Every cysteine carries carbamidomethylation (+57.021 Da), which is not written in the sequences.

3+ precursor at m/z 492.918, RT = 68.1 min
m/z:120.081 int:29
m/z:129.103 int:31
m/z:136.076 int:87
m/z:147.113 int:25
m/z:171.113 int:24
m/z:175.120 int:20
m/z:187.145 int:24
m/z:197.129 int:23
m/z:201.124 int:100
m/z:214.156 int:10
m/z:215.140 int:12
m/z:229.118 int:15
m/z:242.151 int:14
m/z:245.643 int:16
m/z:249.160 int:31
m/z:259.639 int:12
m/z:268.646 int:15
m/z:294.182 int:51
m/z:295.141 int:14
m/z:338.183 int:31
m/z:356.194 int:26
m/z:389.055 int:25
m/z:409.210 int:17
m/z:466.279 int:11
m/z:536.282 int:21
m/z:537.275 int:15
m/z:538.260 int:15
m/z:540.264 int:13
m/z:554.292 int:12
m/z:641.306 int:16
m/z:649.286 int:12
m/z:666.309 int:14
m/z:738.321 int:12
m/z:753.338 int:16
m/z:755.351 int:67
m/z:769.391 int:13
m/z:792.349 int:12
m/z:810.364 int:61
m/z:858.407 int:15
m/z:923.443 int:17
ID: QINPTLGSQEDFK (very strong)
PTMs: none; Elemental formula: C64H101N17O23; Explained intensity: 42%; Backbone bonds with an ion: 9 of 12; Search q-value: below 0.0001; Protein match: Amino acid transporter heavy chain SLC3A2 (Slc3a2, P10852); Residues: 172-184; Precursor neutral mass: 1475.732 Da
Ions assigned:
y7: 810.364
y2: 294.182
y1-H2O: 129.103
b3-H2O: 338.183
imm F: 120.081
b3: 356.194
y1: 147.113
b5-H2O: 536.282
y3: 409.210
y8: 923.443
y6: 753.338
b5-NH3: 537.275
y5: 666.309
b2: 242.151
y7-H2O: 792.349
b5: 554.292
y5-NH3: 649.286
a2: 214.156

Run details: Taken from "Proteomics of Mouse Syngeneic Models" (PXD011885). The sample material stems from Mus musculus. The sample: strain: F9; tumor type: teratocarcinoma; extract: membrane-enriched fraction. Digestion of the proteins employed trypsin. Which instrument and fragmentation? Q Exactive and HCD.